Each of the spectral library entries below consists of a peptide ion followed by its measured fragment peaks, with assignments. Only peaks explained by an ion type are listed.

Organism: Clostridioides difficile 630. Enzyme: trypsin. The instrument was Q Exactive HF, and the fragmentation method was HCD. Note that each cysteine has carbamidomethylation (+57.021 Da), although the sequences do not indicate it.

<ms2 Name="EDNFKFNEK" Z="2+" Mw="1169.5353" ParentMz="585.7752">
<mz_values>102.06 120.08 129.10 130.09 147.11 217.08 227.07 230.08 234.12 244.09 245.08 258.14 262.12 276.15 341.11 359.12 390.20 406.72 463.74 488.18 519.26 520.25 521.25 537.27 576.77 577.27 665.36 763.33 812.44 877.39 926.47</mz_values>
<intensity_values>0.167 0.390 1.000 0.336 0.403 0.094 0.183 0.125 0.086 0.092 0.120 0.189 0.046 0.091 0.265 0.129 0.222 0.050 0.088 0.033 0.081 0.078 0.129 0.513 0.180 0.159 0.306 0.040 0.186 0.044 0.083</intensity_values>
<assignment>"a1" "Imm-F" "y1-H2O" "y1-NH3" "y1" "a2" "b2-H2O" "internal-DN" "internal-NF-CO" "internal-NE" "b2" "y2-H2O" "internal-NF" "y2" "b3-H2O" "b3" "y3" "y6^2" "y7^2" "b4-H2O" "y4-H2O" "y4-NH3" "y8^2" "y4" "precursor-H2O^2" "precursor-NH3^2" "y5" "b6-H2O" "y6" "b7-H2O" "y7"</assignment>
</ms2>
Match confidence: 99%

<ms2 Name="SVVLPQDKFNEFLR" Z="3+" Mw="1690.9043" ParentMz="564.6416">
<mz_values>120.08 159.11 175.12 185.17 187.11 198.12 213.16 226.12 286.18 341.14 435.27 469.24 589.80 590.30 598.80 638.33 638.82 647.33 678.36 703.88 825.42 953.52 1068.55 1196.60 1293.66</mz_values>
<intensity_values>0.061 1.000 0.125 0.135 0.475 0.041 0.040 0.182 0.238 0.111 0.068 0.051 0.070 0.098 0.025 0.026 0.070 0.718 0.079 0.063 0.228 0.152 0.256 0.064 0.120</intensity_values>
<assignment>"Imm-F" "a2" "y1" "internal-VL-CO" "b2" "internal-PQ-CO" "internal-VL" "internal-PQ" "b3" "internal-PQD" "y3" "internal-PQDK" "y9-H2O^2" "y9-NH3^2" "y9^2" "y10-H2O^2" "y10-NH3^2" "y10^2" "y5" "y11^2" "y6" "y7" "y8" "y9" "y10"</assignment>
</ms2>
Match confidence: 99%

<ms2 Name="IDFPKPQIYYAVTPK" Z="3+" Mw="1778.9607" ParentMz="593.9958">
<mz_values>120.08 129.10 130.09 136.08 147.11 201.12 217.13 226.12 226.16 229.12 235.11 244.17 245.13 339.20 345.21 373.22 444.28 451.27 502.27 515.32 564.35 581.81 590.32 654.37 678.38 702.90 703.40 727.41 736.37 776.43 776.93 826.44 833.95 841.45 939.54 954.53 1064.57 1161.63 1179.65</mz_values>
<intensity_values>0.907 1.000 0.140 0.780 0.189 0.486 0.113 0.212 0.996 0.578 0.153 0.873 0.037 0.140 0.239 0.119 0.045 0.033 0.102 0.220 0.098 0.032 0.192 0.126 0.326 0.127 0.131 0.030 0.112 0.120 0.145 0.094 0.114 0.215 0.054 0.136 0.041 0.119 0.713</intensity_values>
<assignment>"Imm-F" "y1-H2O" "y1-NH3" "Imm-Y" "y1" "a2" "internal-FP-CO" "internal-PQ" "y2-H2O" "b2" "internal-YA" "y2" "internal-FP" "internal-PQI" "y3" "internal-FPK" "y4" "internal-PKPQ" "internal-PQIY" "y5" "internal-PKPQI" "y10-NH3^2" "y10^2" "y11^2" "y6" "y12^2" "y12^2+i" "internal-PKPQIY" "internal-PQIYYA" "y13^2" "y13^2+i" "b7" "y14^2" "y7" "b8" "y8" "y9-H2O" "y10-H2O" "y10"</assignment>
</ms2>
Match confidence: 99%

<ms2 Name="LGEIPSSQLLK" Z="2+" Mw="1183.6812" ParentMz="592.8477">
<mz_values>102.06 129.10 130.09 143.12 147.11 171.11 185.09 187.07 215.14 216.10 243.13 260.20 272.13 272.16 300.16 329.18 373.28 385.25 386.73 400.18 413.24 416.21 513.27 588.37 626.35 675.40 754.45 772.46 885.54 1014.58 1071.60</mz_values>
<intensity_values>0.119 0.067 0.028 0.067 0.050 0.370 0.025 0.091 0.060 0.011 0.058 0.019 0.016 0.101 0.801 0.027 0.032 0.090 0.113 0.103 0.033 0.019 0.170 0.045 0.091 0.072 0.045 1.000 0.070 0.018 0.072</intensity_values>
<assignment>"Imm-E" "y1-H2O" "y1-NH3" "a2" "y1" "b2" "internal-PS" "internal-GE" "internal-EI-CO" "internal-SQ" "internal-EI" "y2" "internal-PSS" "a3" "b3" "internal-SQL" "y3" "a4" "y7^2" "internal-PSSQ" "b4" "internal-SSQL" "internal-PSSQL" "y5" "internal-PSSQLL" "y6" "y7-H2O" "y7" "y8" "y9" "y10"</assignment>
</ms2>
Match confidence: 99%

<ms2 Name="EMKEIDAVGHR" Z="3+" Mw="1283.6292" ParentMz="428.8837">
<mz_values>110.07 156.59 158.09 175.12 185.10 195.09 228.14 233.10 234.64 251.10 312.18 352.17 369.20 371.17 468.27 500.22 512.78 518.23 539.30 578.30 613.30 654.33 728.33 746.34 767.42 799.37 817.38 896.46</mz_values>
<intensity_values>0.061 0.078 0.037 0.371 0.066 0.105 0.044 0.052 0.074 0.062 0.087 0.089 1.000 0.024 0.294 0.214 0.023 0.019 0.194 0.020 0.147 0.125 0.146 0.021 0.022 0.055 0.038 0.022</intensity_values>
<assignment>"Imm-H" "y2^2" "y1-NH3" "y1" "y3^2" "internal-GH" "internal-AVG" "a2" "y4^2" "b4-NH3^2" "y2" "y3-NH3" "y3" "b3-H2O" "y4" "b4-H2O" "y9^2" "b4" "y5" "y10^2" "b5-H2O" "y6" "b6-H2O" "b6" "y7" "b7-H2O" "b7" "y8"</assignment>
</ms2>
Match confidence: 99%